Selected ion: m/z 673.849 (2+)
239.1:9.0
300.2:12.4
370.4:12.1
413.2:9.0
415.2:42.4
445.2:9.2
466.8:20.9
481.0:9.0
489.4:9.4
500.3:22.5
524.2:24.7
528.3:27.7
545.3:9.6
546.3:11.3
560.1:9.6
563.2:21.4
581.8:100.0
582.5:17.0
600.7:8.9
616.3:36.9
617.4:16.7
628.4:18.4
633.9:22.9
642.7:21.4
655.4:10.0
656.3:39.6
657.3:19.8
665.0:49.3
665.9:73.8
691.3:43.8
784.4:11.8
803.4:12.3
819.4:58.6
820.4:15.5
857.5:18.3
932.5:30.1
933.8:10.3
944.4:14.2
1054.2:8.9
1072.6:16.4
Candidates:
- LADDIKQC(+57.02)QQK 0.99
Theoretical neutral mass: 1345.6660 Da
Matched intensity: 66%
Order not fixed by the main ion series: L1-A2
Assigned peaks:
* 563.2 = y4
* 691.3 = y5
* 819.4 = y6
* 932.5 = y7
* 466.8 = y7 2+
* 524.2 = y8 2+
* 581.8 = y9 2+
* 300.2 = b3
* 415.2 = b4
* 528.3 = b5
* 656.3 = b6
* 784.4 = b7
* 944.4 = b8
* 1072.6 = b9
* 600.7 = b10 2+
* 545.3 = y4-H2O
* 546.3 = y4-NH3
* 500.3 = a5
* 628.4 = a6
* 665.0 = parent-H2O 2+
* 657.3 = b6 iso1
* 820.4 = y6 iso1

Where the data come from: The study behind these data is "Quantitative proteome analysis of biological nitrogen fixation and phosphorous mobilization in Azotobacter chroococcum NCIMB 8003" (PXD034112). Cleaved with trypsin. Spectra were recorded on Orbitrap Fusion using CID fragmentation. Fragment masses are of low resolution, good to about 0.5 m/z.